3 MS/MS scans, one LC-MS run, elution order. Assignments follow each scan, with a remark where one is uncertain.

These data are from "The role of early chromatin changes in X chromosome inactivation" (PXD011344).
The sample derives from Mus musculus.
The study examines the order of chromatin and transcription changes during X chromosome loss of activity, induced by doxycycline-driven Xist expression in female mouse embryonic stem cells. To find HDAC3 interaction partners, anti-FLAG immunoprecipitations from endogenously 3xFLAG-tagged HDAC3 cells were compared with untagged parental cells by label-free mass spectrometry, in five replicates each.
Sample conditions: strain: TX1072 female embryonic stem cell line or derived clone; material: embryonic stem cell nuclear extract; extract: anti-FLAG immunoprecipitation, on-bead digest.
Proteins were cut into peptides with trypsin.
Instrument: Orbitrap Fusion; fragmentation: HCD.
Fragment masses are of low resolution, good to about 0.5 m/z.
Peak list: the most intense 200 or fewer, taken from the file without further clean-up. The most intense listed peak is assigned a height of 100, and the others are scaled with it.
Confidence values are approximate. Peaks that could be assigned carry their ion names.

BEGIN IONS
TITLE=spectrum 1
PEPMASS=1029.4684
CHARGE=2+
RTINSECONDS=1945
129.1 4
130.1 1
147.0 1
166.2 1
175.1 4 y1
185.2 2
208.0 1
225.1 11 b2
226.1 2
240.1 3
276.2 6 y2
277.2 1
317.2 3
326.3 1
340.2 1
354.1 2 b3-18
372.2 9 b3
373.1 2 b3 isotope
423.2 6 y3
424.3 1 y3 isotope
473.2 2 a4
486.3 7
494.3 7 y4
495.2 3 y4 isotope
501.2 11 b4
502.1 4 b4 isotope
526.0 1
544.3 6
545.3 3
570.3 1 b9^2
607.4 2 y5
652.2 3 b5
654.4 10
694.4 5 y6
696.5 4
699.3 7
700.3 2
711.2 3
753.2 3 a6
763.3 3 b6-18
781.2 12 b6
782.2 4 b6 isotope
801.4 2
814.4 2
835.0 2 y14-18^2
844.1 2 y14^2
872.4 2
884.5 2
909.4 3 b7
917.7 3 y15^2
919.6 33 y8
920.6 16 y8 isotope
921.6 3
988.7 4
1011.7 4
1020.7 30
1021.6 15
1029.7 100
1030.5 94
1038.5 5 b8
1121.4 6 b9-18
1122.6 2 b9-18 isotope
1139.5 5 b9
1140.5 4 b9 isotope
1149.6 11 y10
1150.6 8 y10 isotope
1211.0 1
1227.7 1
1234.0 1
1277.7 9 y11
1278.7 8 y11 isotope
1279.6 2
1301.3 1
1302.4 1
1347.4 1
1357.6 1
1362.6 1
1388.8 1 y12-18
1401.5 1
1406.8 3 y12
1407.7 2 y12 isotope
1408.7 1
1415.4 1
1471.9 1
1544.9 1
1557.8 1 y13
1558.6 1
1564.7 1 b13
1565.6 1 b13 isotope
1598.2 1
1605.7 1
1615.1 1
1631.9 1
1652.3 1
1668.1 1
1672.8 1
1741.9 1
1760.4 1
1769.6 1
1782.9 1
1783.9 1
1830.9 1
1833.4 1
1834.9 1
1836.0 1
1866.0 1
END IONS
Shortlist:
1. SHFEC[+47.9847]EKETPQSLAFTR | probable, 90%
Chemical formula: C87H132N24O32S | Calculated monoisotopic mass: 2056.9160 Da | Observed mass: 2056.922 Da

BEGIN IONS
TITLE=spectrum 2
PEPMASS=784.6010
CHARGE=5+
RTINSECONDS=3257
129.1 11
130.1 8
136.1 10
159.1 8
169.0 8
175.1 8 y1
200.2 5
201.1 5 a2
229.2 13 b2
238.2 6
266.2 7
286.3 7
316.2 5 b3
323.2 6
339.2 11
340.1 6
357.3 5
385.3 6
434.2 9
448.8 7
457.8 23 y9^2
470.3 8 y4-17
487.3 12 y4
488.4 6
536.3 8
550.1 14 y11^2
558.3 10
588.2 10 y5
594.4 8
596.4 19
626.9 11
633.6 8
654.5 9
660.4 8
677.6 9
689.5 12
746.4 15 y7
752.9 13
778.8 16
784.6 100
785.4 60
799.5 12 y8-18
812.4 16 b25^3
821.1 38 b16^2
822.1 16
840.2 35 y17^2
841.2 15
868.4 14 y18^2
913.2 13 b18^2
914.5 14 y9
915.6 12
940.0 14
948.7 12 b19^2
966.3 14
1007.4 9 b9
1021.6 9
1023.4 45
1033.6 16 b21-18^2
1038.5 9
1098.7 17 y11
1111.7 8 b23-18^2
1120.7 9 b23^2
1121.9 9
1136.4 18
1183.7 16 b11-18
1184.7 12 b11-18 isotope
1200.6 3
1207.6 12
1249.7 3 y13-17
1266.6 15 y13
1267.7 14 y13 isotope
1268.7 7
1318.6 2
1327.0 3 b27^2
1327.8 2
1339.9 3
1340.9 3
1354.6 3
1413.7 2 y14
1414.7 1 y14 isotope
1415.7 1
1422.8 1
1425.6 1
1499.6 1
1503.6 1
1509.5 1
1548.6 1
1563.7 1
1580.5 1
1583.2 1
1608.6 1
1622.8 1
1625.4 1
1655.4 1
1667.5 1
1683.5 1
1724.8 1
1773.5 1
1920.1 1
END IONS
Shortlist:
1. VESKEPSLHPPPSPGTPSATSVGPPAFPAPSPASATPSQR picked at isotope +1 | probable, 90%
Chemical formula: C173H269N47O57 | Calculated monoisotopic mass: 3916.9595 Da | Observed mass: 3917.969 Da (M+1 peak)

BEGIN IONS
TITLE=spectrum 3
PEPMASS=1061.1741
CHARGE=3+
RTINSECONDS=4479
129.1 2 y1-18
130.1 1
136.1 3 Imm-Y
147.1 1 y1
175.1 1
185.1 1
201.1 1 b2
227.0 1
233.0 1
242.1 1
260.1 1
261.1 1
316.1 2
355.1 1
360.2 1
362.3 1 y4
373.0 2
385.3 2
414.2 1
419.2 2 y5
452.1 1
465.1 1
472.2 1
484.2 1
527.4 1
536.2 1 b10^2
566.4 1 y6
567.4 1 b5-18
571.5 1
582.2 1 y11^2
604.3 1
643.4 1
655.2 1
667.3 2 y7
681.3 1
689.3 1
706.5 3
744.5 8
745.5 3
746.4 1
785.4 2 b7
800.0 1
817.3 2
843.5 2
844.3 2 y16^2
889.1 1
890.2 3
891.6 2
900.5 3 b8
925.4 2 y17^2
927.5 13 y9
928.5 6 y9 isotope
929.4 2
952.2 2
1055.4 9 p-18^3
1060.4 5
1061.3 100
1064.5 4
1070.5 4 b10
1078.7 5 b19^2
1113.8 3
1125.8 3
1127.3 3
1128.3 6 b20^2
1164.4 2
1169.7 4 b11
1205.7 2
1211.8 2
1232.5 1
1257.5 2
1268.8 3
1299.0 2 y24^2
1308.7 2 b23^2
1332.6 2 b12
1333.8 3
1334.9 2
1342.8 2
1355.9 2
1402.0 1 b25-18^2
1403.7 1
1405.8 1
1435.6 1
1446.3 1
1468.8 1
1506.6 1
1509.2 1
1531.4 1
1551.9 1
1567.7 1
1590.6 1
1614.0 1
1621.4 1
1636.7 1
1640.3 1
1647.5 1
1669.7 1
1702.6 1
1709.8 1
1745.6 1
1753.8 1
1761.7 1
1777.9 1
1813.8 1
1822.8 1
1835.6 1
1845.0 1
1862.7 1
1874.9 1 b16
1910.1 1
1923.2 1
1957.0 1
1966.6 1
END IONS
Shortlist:
1. ISRVEAEDLGVYYCFQ[+0.9840]GSHVPYTFGGGTK | possible, 45%
2. ISRVEAEDLGVYYCFQGSHVPYTFGGGTK picked at isotope +1 | unlikely, 35%
Observed mass: 3180.500 Da